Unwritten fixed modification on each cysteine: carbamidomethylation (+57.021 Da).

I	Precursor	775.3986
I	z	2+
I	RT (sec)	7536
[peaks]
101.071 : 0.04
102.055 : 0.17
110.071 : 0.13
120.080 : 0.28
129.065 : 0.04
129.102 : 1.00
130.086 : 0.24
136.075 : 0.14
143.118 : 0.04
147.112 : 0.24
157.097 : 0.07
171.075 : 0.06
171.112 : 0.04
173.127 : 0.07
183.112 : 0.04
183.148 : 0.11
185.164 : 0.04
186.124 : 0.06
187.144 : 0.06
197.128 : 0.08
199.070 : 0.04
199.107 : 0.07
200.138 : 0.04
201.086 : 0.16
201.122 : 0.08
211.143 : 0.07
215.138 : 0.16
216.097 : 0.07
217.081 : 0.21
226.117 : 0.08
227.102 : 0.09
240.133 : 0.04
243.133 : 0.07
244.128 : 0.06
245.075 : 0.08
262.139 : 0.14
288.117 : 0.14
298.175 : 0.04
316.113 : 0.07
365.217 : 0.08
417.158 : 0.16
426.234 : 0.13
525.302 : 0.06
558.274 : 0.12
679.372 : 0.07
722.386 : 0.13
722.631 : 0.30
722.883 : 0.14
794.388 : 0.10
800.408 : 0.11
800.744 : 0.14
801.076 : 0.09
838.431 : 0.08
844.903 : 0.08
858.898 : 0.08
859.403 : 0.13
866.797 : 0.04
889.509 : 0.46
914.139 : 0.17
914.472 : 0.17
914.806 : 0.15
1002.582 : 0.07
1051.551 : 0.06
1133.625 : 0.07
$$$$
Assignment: TDAEMLPLSQVFAK (0.99)
Error: -2.0 ppm; Bond coverage: 8 of 13; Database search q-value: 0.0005; From protein: ATP synthase subunit delta (atpH, P37811); Position in protein: 118-131; Peptide ends: one end was not made by the enzyme
What each peak is:
147.112: y1
365.217: y3
679.372: y6
889.509: y8
1002.582: y9
1133.625: y10
217.081: b2
288.117: b3
417.158: b4
129.102: y1-H2O
130.086: y1-NH3
200.138: y2-H2O
201.122: y2-NH3
199.070: b2-H2O
298.175: internal-PLS
316.113: internal-DAE
426.234: internal-PLSQ
525.302: internal-PLSQV
101.071: Q immonium
102.055: E immonium
120.080: F immonium

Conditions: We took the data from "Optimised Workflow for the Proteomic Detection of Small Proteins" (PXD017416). Derived from Bacillus subtilis subsp. subtilis str. 168. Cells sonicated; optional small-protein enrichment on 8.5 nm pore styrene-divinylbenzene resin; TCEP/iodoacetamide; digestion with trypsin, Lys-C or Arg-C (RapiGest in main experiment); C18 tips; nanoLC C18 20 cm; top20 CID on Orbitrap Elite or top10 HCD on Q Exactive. Recorded for this sample: strain: 168 trp+; material: cells (intracellular proteins); extract: Lys-C digest; method: Q Exactive, HCD. Proteins were digested with trypsin. Fragmentation mode: HCD.